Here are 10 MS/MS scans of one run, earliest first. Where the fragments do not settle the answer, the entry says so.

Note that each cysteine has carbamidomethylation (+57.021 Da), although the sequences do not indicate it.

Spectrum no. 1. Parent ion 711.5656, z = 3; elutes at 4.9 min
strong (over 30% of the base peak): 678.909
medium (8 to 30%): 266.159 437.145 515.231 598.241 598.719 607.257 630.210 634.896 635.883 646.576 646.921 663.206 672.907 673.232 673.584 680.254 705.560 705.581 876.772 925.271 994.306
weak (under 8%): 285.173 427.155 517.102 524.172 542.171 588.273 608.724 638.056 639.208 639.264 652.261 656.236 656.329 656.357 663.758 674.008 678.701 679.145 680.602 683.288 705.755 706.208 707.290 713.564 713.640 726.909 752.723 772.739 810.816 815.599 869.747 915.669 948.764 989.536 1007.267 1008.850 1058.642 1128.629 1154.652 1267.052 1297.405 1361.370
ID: DDS[Phospho]HSAEDS[Phospho]EDEKEDHK
Conf.: fair
Competing matches: DDSHS[Phospho]AEDS[Phospho]EDEKEDHK (speculative)
Too few site-determining ions to place the modification firmly.
Species: Homo sapiens
Observed mass: 2131.675 Da
Fragment matches for the leading candidate: 656.329: y5; 515.231: y8(2+); 598.719: y9(2+); 656.236: y10(2+); 925.271: b15(2+); 266.159: y2-H2O; 607.257: y10-H3PO4(2+); 707.290: y12-H3PO4(2+); 437.145: b4-H3PO4; 517.102: b4-H2O; 524.172: b5-H3PO4; 678.909: precursor-H3PO4(3+); 705.560: precursor-H2O(3+)

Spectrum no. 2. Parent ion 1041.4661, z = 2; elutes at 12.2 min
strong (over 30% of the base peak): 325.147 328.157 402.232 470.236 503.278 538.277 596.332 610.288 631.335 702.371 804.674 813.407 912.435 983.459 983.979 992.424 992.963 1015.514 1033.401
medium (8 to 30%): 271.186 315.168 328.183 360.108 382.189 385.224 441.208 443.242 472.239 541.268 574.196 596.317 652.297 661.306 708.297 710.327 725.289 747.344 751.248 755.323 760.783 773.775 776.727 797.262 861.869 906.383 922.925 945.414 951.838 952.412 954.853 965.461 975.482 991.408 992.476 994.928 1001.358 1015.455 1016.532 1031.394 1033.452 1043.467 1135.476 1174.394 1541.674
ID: AAQQAAS[Phospho]SSGQGQQAQTPTGK
Conf.: tentative
Competing matches: AAQQAASSS[Phospho]GQGQQAQTPTGK (speculative); AAQQAASS[Phospho]SGQGQQAQTPTGK (speculative)
Too few site-determining ions to place the modification firmly.
Species: Homo sapiens
Observed mass: 2080.918 Da
Fragment matches for the leading candidate: 402.232: y4; 503.278: y5; 631.335: y6; 702.371: y7; 1015.514: y10; 906.383: y18(2+); 470.236: b5; 541.268: b6; 813.407: y8-NH3; 610.288: b7-H3PO4; 992.476: precursor-H3PO4(2+); 328.157: internal-AQQ

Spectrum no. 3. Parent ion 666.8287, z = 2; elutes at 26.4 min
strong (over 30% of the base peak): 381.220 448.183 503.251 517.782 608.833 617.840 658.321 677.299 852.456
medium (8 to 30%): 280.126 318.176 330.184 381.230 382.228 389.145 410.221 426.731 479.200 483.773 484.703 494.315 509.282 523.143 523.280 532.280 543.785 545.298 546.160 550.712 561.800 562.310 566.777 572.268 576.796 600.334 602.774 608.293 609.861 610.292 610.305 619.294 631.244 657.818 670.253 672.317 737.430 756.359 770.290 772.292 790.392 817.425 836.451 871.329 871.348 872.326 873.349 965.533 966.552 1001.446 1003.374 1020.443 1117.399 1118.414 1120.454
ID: LSS[Phospho]LDDKIPHK
Conf.: good
Competing matches: none in contention
Modified residues: phosphorylation on S3
Elemental formula: C55H94N15O21P
Calculated mass: 1331.6486 Da
Precursor mass error: -4.3 ppm
Cleavages seen: 7 of 10
Species: Homo sapiens
Observed mass: 1331.643 Da
Fragment matches: 381.220: y3; 494.315: y4; 737.430: y6; 852.456: y7; 426.731: y7(2+); 965.533: y8; 566.777: y9(2+); 610.292: y10(2+); 517.782: y9-H3PO4(2+); 617.840: precursor-H3PO4(2+); 657.818: precursor-H2O(2+); 658.321: precursor-NH3(2+)

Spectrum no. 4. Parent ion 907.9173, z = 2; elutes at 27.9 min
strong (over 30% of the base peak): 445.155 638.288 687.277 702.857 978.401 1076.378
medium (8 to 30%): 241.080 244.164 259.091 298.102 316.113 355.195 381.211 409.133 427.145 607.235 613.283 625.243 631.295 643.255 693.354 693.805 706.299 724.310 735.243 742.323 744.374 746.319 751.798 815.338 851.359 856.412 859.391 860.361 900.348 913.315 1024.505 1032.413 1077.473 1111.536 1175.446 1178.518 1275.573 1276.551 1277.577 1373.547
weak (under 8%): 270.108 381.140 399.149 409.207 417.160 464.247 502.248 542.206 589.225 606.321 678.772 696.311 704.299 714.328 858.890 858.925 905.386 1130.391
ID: TQT[Phospho]PPVSPAPQPTEER
Conf.: fair
Competing matches: T[Phospho]QTPPVSPAPQPTEER (speculative)
Too few site-determining ions to place the modification firmly.
Species: Homo sapiens
Observed mass: 1813.820 Da
Fragment matches for the leading candidate: 631.295: y5; 856.412: y7; 1024.505: y9; 1111.536: y10; 702.857: y13(2+); 704.299: b6; 744.374: y14-H3PO4(2+); 606.321: b6-H3PO4; 687.277: b6-NH3; 693.354: b7-H3PO4; 858.925: precursor-H3PO4(2+); 355.195: internal-VSPA; 381.211: internal-PPVS

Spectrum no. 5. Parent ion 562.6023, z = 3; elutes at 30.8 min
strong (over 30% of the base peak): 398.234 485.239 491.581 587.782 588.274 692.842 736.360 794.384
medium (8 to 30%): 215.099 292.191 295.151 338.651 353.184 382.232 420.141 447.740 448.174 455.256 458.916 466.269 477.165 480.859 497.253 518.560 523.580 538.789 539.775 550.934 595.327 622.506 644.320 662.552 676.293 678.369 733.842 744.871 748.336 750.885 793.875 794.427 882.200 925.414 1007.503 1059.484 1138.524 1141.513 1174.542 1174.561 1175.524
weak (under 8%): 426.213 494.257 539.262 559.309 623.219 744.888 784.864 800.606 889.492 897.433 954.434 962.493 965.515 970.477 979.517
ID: VDSPLPSDKAPT[Phospho]PPGK
Conf.: firm
Competing matches: none in contention
Modified residues: phosphorylation on T12
Elemental formula: C71H117N18O27P
Calculated mass: 1684.8073 Da
Precursor mass error: -13.2 ppm
Cleavages seen: 8 of 15
Species: Homo sapiens
Observed mass: 1684.785 Da
Fragment matches: 398.234: y4; 676.293: y6; 338.651: y6(2+); 539.262: y10(2+); 1174.542: y11; 587.782: y11(2+); 644.320: y12(2+); 692.842: y13(2+); 736.360: y14(2+); 793.875: y15(2+); 215.099: b2; 979.517: y10-H3PO4; 1059.484: y10-H2O; 538.789: y11-H3PO4(2+); 595.327: y12-H3PO4(2+); 744.888: y15-H3PO4(2+); 784.864: y15-H2O(2+); 494.257: b5-H2O; 497.253: b10-NH3(2+); 794.384: y15(2+) iso1

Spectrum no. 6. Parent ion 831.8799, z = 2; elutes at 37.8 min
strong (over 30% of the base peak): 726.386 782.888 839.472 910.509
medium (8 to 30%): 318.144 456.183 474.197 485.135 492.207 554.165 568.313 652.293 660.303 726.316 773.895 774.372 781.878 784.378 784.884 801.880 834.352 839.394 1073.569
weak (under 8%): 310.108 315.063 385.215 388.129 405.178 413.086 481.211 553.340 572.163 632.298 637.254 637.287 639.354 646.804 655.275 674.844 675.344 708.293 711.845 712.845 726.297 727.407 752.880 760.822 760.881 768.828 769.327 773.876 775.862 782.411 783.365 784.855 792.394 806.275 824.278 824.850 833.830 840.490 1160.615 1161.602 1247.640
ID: S[Phospho]FTSSYAISAANHVK
Conf.: good
Competing matches: none in contention
Modified residues: phosphorylation on S1
Elemental formula: C70H108N19O26P
Calculated mass: 1661.7451 Da
Precursor mass error: +0.1 ppm
Cleavages seen: 9 of 14
Species: Homo sapiens
Observed mass: 1661.745 Da
Fragment matches: 568.313: y5; 639.354: y6; 726.386: y7; 839.472: y8; 910.509: y9; 1073.569: y10; 1160.615: y11; 1247.640: y12; 674.844: y13(2+); 824.278: b7; 318.144: b3-H3PO4; 405.178: b4-H3PO4; 485.135: b4-H2O; 492.207: b5-H3PO4; 655.275: b6-H3PO4; 726.316: b7-H3PO4; 806.275: b7-H2O; 839.394: b8-H3PO4; 660.303: b13-H3PO4(2+); 388.129: a3; 782.888: precursor-H3PO4(2+); 675.344: y13(2+) iso1

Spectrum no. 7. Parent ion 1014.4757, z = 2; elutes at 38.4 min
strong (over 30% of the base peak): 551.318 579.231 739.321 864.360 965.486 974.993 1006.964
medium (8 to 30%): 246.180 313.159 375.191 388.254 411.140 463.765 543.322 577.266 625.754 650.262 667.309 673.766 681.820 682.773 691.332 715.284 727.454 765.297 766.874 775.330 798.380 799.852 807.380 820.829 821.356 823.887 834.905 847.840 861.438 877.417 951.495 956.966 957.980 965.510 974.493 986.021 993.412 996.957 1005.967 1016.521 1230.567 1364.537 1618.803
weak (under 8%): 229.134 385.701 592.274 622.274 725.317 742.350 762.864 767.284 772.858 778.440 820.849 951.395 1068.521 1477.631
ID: RSS[Phospho]PAADVQEENLYAAVK
Conf.: good
Competing matches: RS[Phospho]SPAADVQEENLYAAVK (speculative)
Too few site-determining ions to place the modification firmly.
Modified residues: phosphorylation on S3
Elemental formula: C83H135N24O33P
Calculated mass: 2026.9361 Da
Precursor mass error: +0.4 ppm
Cleavages seen: 10 of 17
Species: Homo sapiens
Observed mass: 2026.937 Da
Fragment matches for the leading candidate: 246.180: y2; 388.254: y4; 551.318: y5; 778.440: y7; 411.140: b3; 579.231: b5; 650.262: b6; 765.297: b7; 864.360: b8; 625.754: b11(2+); 1364.537: b12; 682.773: b12(2+); 1477.631: b13; 739.321: b13(2+); 820.849: b14(2+); 313.159: b3-H3PO4; 667.309: b7-H3PO4; 673.766: b12-H2O(2+); 807.380: b15-H3PO4(2+); 847.840: b15-NH3(2+); 965.486: precursor-H3PO4(2+); 1005.967: precursor-NH3(2+); 821.356: b14(2+) iso1

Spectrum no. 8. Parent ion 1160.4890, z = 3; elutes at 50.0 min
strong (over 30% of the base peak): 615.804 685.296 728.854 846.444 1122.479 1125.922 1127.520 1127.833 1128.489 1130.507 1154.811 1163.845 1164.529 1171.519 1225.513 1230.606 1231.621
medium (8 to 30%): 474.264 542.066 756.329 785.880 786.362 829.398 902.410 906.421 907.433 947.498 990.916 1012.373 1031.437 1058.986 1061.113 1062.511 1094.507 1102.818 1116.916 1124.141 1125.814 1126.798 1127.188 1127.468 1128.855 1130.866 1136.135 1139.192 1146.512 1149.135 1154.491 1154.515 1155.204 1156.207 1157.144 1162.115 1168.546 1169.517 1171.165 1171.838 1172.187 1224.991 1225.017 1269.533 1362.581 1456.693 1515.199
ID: DHGFEVASTSPEDES[Phospho]PGSNPEPDATPFQEGLR
Conf.: fair
Competing matches: DHGFEVASTS[Phospho]PEDESPGSNPEPDATPFQEGLR (speculative)
Too few site-determining ions to place the modification firmly.
Species: Homo sapiens
Observed mass: 3478.445 Da
Fragment matches for the leading candidate: 474.264: y4; 846.444: y7; 947.498: y8; 1230.606: y11; 615.804: y11(2+); 1456.693: y13; 728.854: y13(2+); 785.880: y14(2+); 829.398: y15(2+); 906.421: y17(2+); 1225.017: y22(2+); 1362.581: y25(2+); 685.296: b6; 756.329: b7; 1031.437: b10; 1128.489: b11; 1012.373: b19(2+); 1127.520: y21-H3PO4(2+); 1116.916: b21-NH3(2+); 1127.833: precursor-H3PO4(3+); 1154.491: precursor-H2O(3+); 1154.811: precursor-NH3(3+); 1225.513: y22(2+) iso1

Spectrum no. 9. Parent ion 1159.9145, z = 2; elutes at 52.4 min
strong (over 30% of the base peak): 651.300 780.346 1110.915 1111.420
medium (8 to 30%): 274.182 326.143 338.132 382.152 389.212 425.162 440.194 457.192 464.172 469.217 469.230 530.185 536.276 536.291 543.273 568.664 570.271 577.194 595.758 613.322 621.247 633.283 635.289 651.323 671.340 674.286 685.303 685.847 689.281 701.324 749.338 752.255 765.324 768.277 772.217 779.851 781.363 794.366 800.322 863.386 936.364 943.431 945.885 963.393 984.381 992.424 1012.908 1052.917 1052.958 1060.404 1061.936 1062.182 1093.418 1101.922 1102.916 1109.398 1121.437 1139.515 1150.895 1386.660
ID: TPEELDDS[Phospho]DFET[Phospho]EDFDVR
Conf.: firm
Competing matches: none in contention
Modified residues: phosphorylation on S8 and phosphorylation on T12
Elemental formula: C91H133N21O46P2
Calculated mass: 2317.8189 Da
Precursor mass error: -1.9 ppm
Cleavages seen: 10 of 17
Species: Homo sapiens
Observed mass: 2317.814 Da
Fragment matches: 274.182: y2; 389.212: y3; 536.276: y4; 651.300: y5; 780.346: y6; 1109.398: y17(2+); 457.192: b4; 570.271: b5; 685.303: b6; 800.322: b7; 633.283: y5-H2O; 863.386: y7-H3PO4; 992.424: y8-H3PO4; 1139.515: y9-H3PO4; 1060.404: y17-H3PO4(2+); 984.381: b9-H3PO4; 1110.915: precursor-H3PO4(2+); 1150.895: precursor-H2O(2+)

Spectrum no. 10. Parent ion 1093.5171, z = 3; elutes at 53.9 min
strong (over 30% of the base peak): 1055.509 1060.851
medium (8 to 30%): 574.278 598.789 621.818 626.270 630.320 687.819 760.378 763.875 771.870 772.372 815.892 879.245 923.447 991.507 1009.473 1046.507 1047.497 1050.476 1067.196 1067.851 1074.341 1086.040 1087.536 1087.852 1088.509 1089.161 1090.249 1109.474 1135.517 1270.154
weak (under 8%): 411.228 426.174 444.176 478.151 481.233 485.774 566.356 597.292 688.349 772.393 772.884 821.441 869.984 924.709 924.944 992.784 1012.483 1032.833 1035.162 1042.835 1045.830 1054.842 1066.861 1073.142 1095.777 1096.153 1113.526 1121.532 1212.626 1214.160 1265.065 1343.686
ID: S[Phospho]GSTESLNPRPQTTISPADLHGMWYPTVR
Conf.: speculative
Competing matches: SGSTESLNPRPQTTIS[Phospho]PADLHGMWYPTVR (speculative); SGSTES[Phospho]LNPRPQTTISPADLHGMWYPTVR (speculative); SGS[Phospho]TESLNPRPQTTISPADLHGMWYPTVR (speculative)
Too few site-determining ions to place the modification firmly.
Observed mass: 3277.529 Da
Fragment matches for the leading candidate: 821.441: y6; 1009.473: y8; 630.320: y10(2+); 771.870: y13(2+); 1109.474: b10; 1135.517: b21(2+); 621.818: y10-NH3(2+); 444.176: b5-H3PO4; 1060.851: precursor-H3PO4(3+); 1087.852: precursor-NH3(3+); 772.372: y13(2+) iso1

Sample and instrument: The biological material was derived from Homo sapiens. Proteogenomic study of adenocarcinoma of the esophagogastric junction (AEG), profiling the proteome and phosphoproteome of tumor tissues and paired normal adjacent tissues from 103 untreated patients. Tumor versus normal differences and proteomic subtypes of tumors were examined. The digestion used trypsin. What were the spectra measured on? autoflex.